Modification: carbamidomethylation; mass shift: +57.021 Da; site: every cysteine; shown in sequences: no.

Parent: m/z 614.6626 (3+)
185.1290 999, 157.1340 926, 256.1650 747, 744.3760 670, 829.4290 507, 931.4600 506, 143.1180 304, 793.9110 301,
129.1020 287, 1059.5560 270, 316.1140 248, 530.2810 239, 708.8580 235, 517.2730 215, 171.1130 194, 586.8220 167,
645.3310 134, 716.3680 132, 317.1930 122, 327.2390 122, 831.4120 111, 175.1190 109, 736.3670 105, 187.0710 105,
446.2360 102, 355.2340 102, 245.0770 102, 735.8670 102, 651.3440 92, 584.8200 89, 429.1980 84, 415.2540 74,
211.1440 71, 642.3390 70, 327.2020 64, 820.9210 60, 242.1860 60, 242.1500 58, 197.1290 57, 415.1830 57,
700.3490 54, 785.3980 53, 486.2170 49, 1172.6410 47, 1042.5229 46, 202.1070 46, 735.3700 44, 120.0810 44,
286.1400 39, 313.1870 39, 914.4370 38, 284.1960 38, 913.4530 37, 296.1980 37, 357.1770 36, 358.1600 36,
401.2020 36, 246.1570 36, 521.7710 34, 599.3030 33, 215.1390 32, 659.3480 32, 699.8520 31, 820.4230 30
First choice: ALAVADEIKTNAQAEAAR
Assignment confidence: 0.99
Chemical formula: C77H132N24O28
Mass error: +0.9 ppm
Cleavages seen: 15 of 17
From protein: ATP synthase subunit b (atpF, Q2STE5)
Protein's organism: Burkholderia thailandensis
Assignments:
* 185.13 = b2
* 157.13 = a2
* 256.17 = b3
* 744.38 = y14^2+
* 829.43 = y16^2+
* 931.46 = y9
* 143.12 = int. AV-28
* 793.91 = y15^2+
* 1059.56 = y10
* 316.11 = int. ADE
* 530.28 = y10^2+
* 708.86 = y13^2+
* 517.27 = y5
* 171.11 = int. AV
* 586.82 = y11^2+
* 645.33 = y6
* 716.37 = y7
* 317.19 = y3
* 327.24 = a4
* 175.12 = y1
* 736.37 = y14-17^2+ iso1
* 187.07 = int. AD
* 446.24 = y4
* 355.23 = b4
* 245.08 = int. DE
* 735.87 = y14-17^2+
* 651.34 = y12^2+
* 429.20 = int. ADEI
* 642.34 = y12-18^2+
* 820.92 = y16-17^2+
* 242.19 = int. IK
* 242.15 = int. AVA
* 415.18 = int. VADE
* 700.35 = y13-17^2+
* 785.40 = y15-17^2+
* 1172.64 = y11
* 1042.52 = y10-17
* 735.37 = y14-18^2+
* 286.14 = int. VAD
* 914.44 = y9-17
* 284.20 = int. LAV
* 913.45 = y9-18
* 357.18 = int. AVAD
* 358.16 = int. DEI
* 246.16 = y2
* 521.77 = y10-17^2+
* 699.85 = y13-18^2+
* 820.42 = y16-18^2+

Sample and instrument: Species in the dataset: Homo sapiens and Burkholderia thailandensis. Cleavage enzyme: trypsin. The mass spectrometer used for acquisition was Q Exactive.